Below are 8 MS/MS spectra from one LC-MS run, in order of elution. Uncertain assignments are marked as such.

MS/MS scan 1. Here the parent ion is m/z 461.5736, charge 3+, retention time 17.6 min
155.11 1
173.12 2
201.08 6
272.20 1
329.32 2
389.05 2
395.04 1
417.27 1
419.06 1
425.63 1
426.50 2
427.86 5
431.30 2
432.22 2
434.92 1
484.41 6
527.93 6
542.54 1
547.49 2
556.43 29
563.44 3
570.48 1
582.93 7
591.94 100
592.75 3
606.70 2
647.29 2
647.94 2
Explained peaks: 427.86: y8++; 484.41: y9++; 556.43: y11++; 591.94: y12++; 201.08: b2; 547.49: y11-H2O++; 582.93: y12-H2O++; 173.12: a2
Proposed peptide: AEAGSIENPGKPGR
Chance of being right: 90%
Intensity explained: 81%
Cleavages seen: 4 of 13
Protein match: Interference hedgehog (ihog, Q9VM64)
Residues: 848-861

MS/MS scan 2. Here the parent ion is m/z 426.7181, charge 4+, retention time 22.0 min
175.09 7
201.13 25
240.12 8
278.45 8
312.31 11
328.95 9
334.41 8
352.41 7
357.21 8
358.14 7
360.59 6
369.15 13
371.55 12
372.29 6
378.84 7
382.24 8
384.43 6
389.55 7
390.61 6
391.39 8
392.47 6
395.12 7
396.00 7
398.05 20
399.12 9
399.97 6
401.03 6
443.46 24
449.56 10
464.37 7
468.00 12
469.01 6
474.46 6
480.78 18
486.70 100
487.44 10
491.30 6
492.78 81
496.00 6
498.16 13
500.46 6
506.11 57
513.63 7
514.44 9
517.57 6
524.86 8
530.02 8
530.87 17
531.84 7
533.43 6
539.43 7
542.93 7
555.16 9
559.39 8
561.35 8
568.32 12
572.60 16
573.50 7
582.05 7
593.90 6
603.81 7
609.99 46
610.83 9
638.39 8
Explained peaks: 175.09: y1; 369.15: y2; 555.16: y4; 443.46: y8++; 328.95: y9+++; 609.99: y11++; 201.13: a2; 492.78: y9++ or y13+++
Proposed peptide: DIEKPHVGDSASVH[Carbamidomethyl]R
Chance of being right: 45%
Alternative assignments: DIEKPHVGD[Carbamidomethyl]SASVHR (confidence 25%)

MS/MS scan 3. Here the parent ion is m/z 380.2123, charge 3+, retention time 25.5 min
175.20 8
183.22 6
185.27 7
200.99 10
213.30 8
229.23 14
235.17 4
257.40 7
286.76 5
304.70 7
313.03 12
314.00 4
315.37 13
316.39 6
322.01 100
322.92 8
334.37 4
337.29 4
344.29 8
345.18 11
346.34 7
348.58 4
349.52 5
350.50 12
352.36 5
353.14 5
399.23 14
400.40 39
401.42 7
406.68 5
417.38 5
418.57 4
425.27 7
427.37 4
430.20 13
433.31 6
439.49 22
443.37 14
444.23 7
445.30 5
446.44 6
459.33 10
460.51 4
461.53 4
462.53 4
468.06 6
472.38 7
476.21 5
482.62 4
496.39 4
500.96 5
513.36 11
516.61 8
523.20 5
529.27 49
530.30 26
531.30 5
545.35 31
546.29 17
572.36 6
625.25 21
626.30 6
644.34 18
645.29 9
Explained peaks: 175.20: y1; 400.40: y3; 513.36: y4; 322.01: y5++; 399.23: b3; 625.25: b5; 401.42: y3 isotope; 626.30: b5 isotope
Proposed peptide: HFNPEIPKR with an M+1 precursor
Chance of being right: 99%
Intensity explained: 29%
Cleavages seen: 5 of 8
Protein match: Fatty acid synthase (FASN3, Q7PLB8)
Residues: 59-67

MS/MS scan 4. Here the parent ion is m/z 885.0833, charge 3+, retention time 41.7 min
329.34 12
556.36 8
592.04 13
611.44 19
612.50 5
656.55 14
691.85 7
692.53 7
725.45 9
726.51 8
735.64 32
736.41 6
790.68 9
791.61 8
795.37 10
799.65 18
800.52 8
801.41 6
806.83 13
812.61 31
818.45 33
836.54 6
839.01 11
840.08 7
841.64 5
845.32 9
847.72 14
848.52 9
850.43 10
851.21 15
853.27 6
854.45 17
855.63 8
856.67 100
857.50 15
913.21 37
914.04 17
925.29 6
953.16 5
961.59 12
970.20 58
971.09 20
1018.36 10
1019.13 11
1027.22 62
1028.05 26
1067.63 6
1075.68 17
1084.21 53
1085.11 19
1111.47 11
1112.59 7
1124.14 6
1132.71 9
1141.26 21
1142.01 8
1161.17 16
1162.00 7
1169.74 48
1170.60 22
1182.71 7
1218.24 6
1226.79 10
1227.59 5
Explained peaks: 329.34: y3; 611.44: y6; 725.45: y7; 854.45: y8; 1111.47: y11; 556.36: y11++; 1182.71: y12; 592.04: y12++; 656.55: y13++; 691.85: y14++; 735.64: y15++; 799.65: y16++; 856.67: y17++; 913.21: y18++; 970.20: y19++; 1027.22: y20++; 1084.21: y21++; 1141.26: y22++; 1169.74: y23++; 1226.79: y24++; 818.45: y24+++; 836.54: y8-H2O; 925.29: b9-NH3; 612.50: y6 isotope; 855.63: y8 isotope; 1112.59: y11 isotope
Proposed peptide: SNNGNNNNLNQSAEAGSIENPGKPGR
Chance of being right: 99%
Intensity explained: 59%
Cleavages seen: 18 of 25
Protein match: Interference hedgehog (ihog, Q9VM64)
Residues: 836-861

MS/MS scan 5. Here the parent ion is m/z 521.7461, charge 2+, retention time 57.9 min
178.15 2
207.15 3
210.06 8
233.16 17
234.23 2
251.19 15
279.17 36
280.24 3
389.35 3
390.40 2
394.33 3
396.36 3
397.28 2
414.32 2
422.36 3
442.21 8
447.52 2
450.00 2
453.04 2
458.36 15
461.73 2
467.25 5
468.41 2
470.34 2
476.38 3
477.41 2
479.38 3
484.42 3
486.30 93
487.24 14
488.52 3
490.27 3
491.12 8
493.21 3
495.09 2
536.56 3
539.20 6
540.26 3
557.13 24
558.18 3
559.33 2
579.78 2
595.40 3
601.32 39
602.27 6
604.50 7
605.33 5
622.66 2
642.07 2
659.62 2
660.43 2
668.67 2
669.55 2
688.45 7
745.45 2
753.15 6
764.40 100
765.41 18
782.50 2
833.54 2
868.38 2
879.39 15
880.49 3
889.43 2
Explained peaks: 389.35: y3; 486.30: y4; 601.32: y5; 764.40: y6; 879.39: y7; 279.17: b2; 442.21: b3; 557.13: b4; 868.38: b7; 539.20: b4-H2O; 251.19: a2; 487.24: y4 isotope; 558.18: b4 isotope; 602.27: y5 isotope; 765.41: y6 isotope; 880.49: y7 isotope
Proposed peptide: YDYDPTLR
Chance of being right: 99%
Intensity explained: 69%
Cleavages seen: 6 of 7
Protein match: Interference hedgehog (ihog, Q9VM64)
Residues: 806-813

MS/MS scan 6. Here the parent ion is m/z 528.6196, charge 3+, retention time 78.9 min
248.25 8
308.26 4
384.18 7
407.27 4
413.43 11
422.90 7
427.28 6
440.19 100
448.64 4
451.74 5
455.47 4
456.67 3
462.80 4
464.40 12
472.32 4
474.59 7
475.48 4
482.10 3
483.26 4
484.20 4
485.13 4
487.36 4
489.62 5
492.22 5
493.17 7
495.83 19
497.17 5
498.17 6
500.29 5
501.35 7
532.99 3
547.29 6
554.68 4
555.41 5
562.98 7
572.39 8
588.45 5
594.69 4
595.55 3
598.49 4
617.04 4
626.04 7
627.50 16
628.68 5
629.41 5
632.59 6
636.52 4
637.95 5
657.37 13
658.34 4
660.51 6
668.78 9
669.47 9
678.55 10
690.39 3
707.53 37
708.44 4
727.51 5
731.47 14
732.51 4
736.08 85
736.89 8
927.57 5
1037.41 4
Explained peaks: 248.25: y2; 547.29: y5; 660.51: y6; 731.47: y7; 927.57: y9; 464.40: y9++; 532.99: y10++; 626.04: y11++; 707.53: y12++; 736.08: y13++; 657.37: b5; 427.28: b7++; 462.80: b8++; 668.78: b12++; 658.34: b5 isotope; 732.51: y7 isotope
Proposed peptide: LGYE[Carbamidomethyl]HPVAIALDTK
Chance of being right: 70%

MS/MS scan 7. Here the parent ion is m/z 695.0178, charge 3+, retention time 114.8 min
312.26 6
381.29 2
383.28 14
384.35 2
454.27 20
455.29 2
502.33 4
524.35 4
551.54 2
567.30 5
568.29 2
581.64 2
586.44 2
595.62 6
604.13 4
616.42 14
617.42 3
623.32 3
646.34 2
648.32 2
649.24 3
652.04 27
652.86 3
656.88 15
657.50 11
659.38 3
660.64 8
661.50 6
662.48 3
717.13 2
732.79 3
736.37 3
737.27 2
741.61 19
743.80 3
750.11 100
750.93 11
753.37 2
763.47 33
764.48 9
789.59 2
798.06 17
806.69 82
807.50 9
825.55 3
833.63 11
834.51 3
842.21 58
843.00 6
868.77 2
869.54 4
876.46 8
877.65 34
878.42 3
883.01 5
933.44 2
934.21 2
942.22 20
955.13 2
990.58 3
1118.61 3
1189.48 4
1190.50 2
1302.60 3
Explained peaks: 502.33: y4; 616.42: y5; 763.47: y6; 876.46: y7; 990.58: y8; 1118.61: y9; 656.88: y10++; 750.11: y11++; 806.69: y12++; 842.21: y13++; 877.65: y14++; 942.22: y15++; 660.64: b11++; 955.13: b16++; 312.26: b3-H2O; 383.28: b4-H2O; 454.27: b5-H2O; 567.30: b6-H2O; 753.37: b7-H2O; 652.04: b11-H2O++ or y16+++; 384.35: b4-H2O isotope; 455.29: b5-H2O isotope; 568.29: b6-H2O isotope; 617.42: y5 isotope; 764.48: y6 isotope
Proposed peptide: EAEAALWH[Carbamidomethyl]QNLFNDLVR
Chance of being right: 90%
Intensity explained: 73%
Cleavages seen: 13 of 16
Protein match: Pyruvate kinase (Pyk, O62619)
Residues: 387-403

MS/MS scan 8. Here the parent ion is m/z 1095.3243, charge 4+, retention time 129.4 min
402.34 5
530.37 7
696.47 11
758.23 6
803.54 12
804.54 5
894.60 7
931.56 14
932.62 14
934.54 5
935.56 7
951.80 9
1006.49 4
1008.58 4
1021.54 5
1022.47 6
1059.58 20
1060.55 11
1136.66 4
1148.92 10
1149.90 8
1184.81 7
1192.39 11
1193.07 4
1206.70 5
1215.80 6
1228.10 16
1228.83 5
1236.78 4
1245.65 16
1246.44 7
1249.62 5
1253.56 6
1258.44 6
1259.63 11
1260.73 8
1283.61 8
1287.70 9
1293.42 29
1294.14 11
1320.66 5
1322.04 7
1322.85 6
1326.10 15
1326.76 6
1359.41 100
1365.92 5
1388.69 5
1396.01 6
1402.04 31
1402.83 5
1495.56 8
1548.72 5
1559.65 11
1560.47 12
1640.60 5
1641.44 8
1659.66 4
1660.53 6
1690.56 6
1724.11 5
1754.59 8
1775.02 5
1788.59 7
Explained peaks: 402.34: y3; 530.37: y4; 803.54: y6; 931.56: y7; 1059.58: y8; 1259.63: y10; 1388.69: y11; 1228.10: y33+++; 696.47: b7; 894.60: b9; 1775.02: b18; 1148.92: b23++; 1184.81: b24++; 1258.44: b25++; 1365.92: b27++; 1495.56: b29++; 1559.65: b30++; 1724.11: b33++; 1359.41: b38+++; 1402.04: b39+++; 1215.80: b12-H2O; 1287.70: y35-H2O+++ or y35-NH3+++; 1293.42: y22-H2O++ or y35+++; 804.54: y6 isotope; 1060.55: y8 isotope; 1260.73: y10 isotope
Proposed peptide: TLLGDPVPTPQ[Deamidated]LGATALQKPPTVAFQSC[Carbamidomethyl]VESLQQC[Carbamidomethyl]LQVQR with an M+1 precursor
Chance of being right: 45%
Alternative assignments: TLLGDPVPTPQLGATALQ[Deamidated]KPPTVAFQSC[Carbamidomethyl]VESLQQC[Carbamidomethyl]LQVQR with an M+1 precursor (confidence 30%); TLLGDPVPTPQLGATALQKPPTVAFQSC[Carbamidomethyl]VESLQQC[Carbamidomethyl]LQVQR with an M+2 precursor (confidence 5%)

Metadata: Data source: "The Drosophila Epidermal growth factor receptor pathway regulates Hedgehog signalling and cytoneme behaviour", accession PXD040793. Sample source (organism): Drosophila melanogaster. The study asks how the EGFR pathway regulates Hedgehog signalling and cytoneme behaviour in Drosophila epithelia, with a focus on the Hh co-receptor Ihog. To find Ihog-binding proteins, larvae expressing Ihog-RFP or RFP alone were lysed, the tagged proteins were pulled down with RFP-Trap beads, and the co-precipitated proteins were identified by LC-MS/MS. The sample: material: whole larvae; genotype: act-Gal4, Gal80ts > UAS-Ihog-RFP; treatment: RFP-Trap pull-down of Ihog-RFP; time: 18 h transgene expression; extract: RFP-Trap immunoprecipitate. Protein cleavage by trypsin. Note that the data were acquired on LTQ Orbitrap Velos with CID fragmentation. Fragment masses are of low resolution, good to about 0.5 m/z.